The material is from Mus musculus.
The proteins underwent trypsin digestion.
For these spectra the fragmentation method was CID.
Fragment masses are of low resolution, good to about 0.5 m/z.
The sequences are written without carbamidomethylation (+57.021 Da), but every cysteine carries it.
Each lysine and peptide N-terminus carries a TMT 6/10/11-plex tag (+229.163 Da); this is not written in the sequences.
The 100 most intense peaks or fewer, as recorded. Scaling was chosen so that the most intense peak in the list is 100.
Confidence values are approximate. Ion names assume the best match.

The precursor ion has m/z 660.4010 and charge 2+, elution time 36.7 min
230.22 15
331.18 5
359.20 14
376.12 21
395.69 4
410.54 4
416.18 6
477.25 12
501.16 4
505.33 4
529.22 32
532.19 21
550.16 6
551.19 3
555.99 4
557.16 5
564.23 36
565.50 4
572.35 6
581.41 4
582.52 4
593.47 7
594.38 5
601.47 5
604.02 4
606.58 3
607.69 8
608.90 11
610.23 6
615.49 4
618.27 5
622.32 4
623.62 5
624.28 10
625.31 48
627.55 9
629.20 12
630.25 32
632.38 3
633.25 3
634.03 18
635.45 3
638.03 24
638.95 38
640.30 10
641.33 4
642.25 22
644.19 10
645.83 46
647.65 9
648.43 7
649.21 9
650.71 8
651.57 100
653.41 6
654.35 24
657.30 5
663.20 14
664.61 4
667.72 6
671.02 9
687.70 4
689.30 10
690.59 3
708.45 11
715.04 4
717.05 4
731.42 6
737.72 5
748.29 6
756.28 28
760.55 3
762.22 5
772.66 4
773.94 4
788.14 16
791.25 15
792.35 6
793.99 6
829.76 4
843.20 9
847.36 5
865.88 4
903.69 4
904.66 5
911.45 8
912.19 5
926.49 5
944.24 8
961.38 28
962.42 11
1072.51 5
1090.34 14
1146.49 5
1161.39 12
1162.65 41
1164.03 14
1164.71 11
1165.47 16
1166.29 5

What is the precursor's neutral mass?
The calculation (m/z − 1.00728) × 2 returns 1318.787 Da.

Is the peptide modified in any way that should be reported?
No, none.

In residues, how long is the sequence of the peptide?
The peptide has 8 residues.

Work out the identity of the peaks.
y1 376.12
y2 477.25
y3 564.23
y4 663.20
y5 791.25
y7 961.38
b2 416.18
b3 529.22
b4 657.30
b5 756.28
b6 843.20
b4-NH3 640.30
b7-H2O 926.49
a1 331.18
a3 501.16
b1 or y1-NH3 359.20
precursor-H2O++ 651.57
b4-NH3 isotope 641.33
y5 isotope 792.35
y7 isotope 962.42

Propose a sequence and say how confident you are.
EGLQVSTK 99%

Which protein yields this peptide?
Mediator of RNA polymerase II transcription subunit 12 (Med12, A2AGH6), residues 1676 to 1683.

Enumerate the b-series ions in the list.
b2, b3, b4, b5 and b6.